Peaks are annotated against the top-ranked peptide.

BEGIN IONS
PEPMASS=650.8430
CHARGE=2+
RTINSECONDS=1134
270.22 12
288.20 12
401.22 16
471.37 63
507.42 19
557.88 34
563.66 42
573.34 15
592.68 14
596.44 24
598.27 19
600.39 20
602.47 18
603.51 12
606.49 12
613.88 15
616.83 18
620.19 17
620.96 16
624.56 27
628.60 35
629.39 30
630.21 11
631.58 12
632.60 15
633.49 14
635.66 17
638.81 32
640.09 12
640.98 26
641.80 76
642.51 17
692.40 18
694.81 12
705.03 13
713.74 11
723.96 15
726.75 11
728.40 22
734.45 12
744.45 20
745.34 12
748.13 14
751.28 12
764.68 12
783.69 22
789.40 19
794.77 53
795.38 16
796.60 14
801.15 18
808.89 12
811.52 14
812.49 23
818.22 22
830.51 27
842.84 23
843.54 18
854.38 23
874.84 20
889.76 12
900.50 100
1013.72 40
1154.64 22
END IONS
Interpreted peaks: 270.22 -> b(3)-H2O; 288.20 -> b(3); 401.22 -> b(4); 471.37 -> y(4); 507.42 -> y(9)^2; 573.34 -> b(6); 600.39 -> y(5); 641.80 -> parent-H2O^2; 728.40 -> y(6); 812.49 -> b(8)-H2O; 830.51 -> b(8); 843.54 -> y(7); 900.50 -> y(8); 1013.72 -> y(9); 1154.64 -> b(11)
Suggested sequence: SSILGDQEPNIK (confidence 99%)
Elemental formula: C55H93N15O21 | Share of listed intensity explained: 34% | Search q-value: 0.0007 | Source protein: Putative P216 surface protein (MHJ_0493, Q4A9J2) | Protein positions: 461-472 | Species: Mesomycoplasma hyopneumoniae | Precursor neutral mass: 1299.671 Da | Order taken from the database: S1-I3, P9-I11

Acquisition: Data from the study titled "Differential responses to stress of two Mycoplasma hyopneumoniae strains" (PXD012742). Organisms in this study: Mesomycoplasma hyopneumoniae J and Mesomycoplasma hyopneumoniae 7448. The study compares proteome responses to heat and oxidative stress between a pathogenic (7448) and a non-pathogenic (J) strain of Mycoplasma hyopneumoniae. Cultures of each strain were grown under control or stress conditions, with biological replicates each analysed twice by LC-MS/MS. Recorded for this sample: strain: 7448; treatment: control (no stress). The proteins were cleaved with trypsin. MS/MS on LTQ Orbitrap Elite, fragmentation by CID. Fragment tolerance: 0.5 m/z.